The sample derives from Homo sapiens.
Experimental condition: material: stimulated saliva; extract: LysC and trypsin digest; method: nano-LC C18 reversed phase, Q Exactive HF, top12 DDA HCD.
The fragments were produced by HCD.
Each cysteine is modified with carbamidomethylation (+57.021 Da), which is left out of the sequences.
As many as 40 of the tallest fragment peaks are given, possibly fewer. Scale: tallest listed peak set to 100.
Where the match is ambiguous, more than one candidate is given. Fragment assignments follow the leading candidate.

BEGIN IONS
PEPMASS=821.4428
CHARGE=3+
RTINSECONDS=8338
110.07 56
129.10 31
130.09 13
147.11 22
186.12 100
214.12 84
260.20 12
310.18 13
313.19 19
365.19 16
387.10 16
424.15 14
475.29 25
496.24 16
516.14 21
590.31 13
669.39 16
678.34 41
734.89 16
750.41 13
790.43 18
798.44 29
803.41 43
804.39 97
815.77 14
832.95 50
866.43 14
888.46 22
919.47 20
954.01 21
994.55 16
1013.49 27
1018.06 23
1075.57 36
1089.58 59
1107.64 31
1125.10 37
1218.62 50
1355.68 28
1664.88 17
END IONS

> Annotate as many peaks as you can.
* 186.12 = a2
* 214.12 = b2
* 1089.58 = y10
* 110.07 = H immonium
* 1218.62 = y11
* 832.95 = y15^2
* 678.34 = y12^2
* 1125.10 = y20^2
* 1075.57 = y19^2
* 1107.64 = b10
* 129.10 = y1-18
* 798.44 = b7
* 1355.68 = y12
* 475.29 = y4
* 1018.06 = y18^2
* 147.11 = y1
* 888.46 = y16-18^2
* 954.01 = y17^2
* 919.47 = y8
* 313.19 = b3
* 790.43 = y7
* 1664.88 = y15
* 994.55 = b9
* 669.39 = b6
* 734.89 = y13^2
* 815.77 = p-17^3
* 130.09 = y1-17
* 590.31 = y5
* 750.41 = y20^3
* 260.20 = y2

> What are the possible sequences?
NVVDKLEPVLHEGLETVDNTLK, probability 0.99